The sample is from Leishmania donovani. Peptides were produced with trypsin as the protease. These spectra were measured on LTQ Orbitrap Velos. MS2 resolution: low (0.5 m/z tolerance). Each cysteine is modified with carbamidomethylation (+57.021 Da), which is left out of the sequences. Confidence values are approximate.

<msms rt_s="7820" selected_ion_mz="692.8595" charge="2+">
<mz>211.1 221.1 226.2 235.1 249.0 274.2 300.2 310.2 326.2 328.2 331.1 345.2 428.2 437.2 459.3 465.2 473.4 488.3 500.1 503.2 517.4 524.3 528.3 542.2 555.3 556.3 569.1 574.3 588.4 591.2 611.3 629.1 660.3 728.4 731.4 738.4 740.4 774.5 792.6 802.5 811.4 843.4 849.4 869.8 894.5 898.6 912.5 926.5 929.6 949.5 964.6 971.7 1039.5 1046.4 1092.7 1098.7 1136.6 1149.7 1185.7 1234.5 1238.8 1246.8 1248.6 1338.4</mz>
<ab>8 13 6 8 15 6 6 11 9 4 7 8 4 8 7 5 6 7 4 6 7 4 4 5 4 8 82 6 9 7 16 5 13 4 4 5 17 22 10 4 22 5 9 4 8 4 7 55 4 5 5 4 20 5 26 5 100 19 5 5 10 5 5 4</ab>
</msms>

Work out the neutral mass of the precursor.
Applying (m/z − 1.00728) × 2 yields 1383.704 Da.

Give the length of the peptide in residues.
Peptide length = 12 residues.

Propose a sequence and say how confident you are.
  FTPLDAESTLYK | very strong, 99%

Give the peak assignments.
310.2: y2+; 524.3: y4+; 611.3: y5+; 740.4: y6+; 811.4: y7+; 926.5: y8+; 1039.5: y9+; 1136.6: y10+; 569.1: y10++; 249.0: b2+; 459.3: b4+; 574.3: b5+; 774.5: b7+; 1238.8: b11+; 328.2: b3-H2O+; 556.3: b5-H2O+; 843.4: b8-H2O+; 221.1: a2+

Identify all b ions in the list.
b2, b4, b5, b7 and b11.

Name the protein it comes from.
CAAX prenyl protease (LdCL_270005300, A0A3S7X0A9), residues 211 to 222; number of other genes with the same peptide: 1.